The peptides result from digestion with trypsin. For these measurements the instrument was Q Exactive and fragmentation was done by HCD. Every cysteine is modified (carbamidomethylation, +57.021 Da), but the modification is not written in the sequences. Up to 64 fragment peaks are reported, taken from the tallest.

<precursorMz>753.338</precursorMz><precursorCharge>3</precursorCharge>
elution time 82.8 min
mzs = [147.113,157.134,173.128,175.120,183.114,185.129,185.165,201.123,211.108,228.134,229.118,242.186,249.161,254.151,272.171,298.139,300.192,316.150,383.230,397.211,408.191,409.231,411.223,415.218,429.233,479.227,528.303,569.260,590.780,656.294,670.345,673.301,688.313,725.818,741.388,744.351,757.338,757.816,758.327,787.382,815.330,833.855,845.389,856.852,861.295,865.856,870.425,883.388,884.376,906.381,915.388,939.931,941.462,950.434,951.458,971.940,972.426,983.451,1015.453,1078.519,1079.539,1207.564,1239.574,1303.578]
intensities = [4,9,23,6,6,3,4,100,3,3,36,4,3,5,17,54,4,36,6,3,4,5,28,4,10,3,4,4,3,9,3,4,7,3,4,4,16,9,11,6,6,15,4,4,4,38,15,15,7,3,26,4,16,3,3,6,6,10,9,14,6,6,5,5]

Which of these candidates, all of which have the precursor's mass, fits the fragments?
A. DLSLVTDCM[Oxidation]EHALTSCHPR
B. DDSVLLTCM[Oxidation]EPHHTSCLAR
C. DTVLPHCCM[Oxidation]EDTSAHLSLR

The peptide is DLSLVTDCM[Oxidation]EHALTSCHPR (A). Count of matched b and y ions: 20 for A, 4 for B and 5 for C.

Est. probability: 99%
Interpreted peaks: y1 (175.120), y2 (272.171), y3 (409.231), y4 (569.260), y5 (656.294), y6 (757.338), y7 (870.425), y8 (941.462), y9 (1078.519), y10 (1207.564), y12^2 (757.816), y13^2 (815.330), y14^2 (865.856), y15^2 (915.388), y16^2 (971.940), y17^2 (1015.453), b2 (229.118), b3 (316.150), b4 (429.233), b5 (528.303), y12-CH4SO^2 (725.818), y14-CH4SO^2 (833.855), y14-H2O^2 (856.852), y15-CH4SO^2 (883.388), y15-H2O^2 (906.381), y16-CH4SO^2 (939.931), y17-CH4SO^2 (983.451), b2-H2O (211.108), b3-H2O (298.139), b4-H2O (411.223), a2 (201.123), int. SLV (300.192)
Likely co-fragmented peptide: ALNDHHVYLEGTLLKPNM[Oxidation]VTAGHACTK (4+), giving y1 (147.113), b2 (185.129), y3 (408.191), y4 (479.227), b6 (688.313), b7 (787.382), y8 (845.389)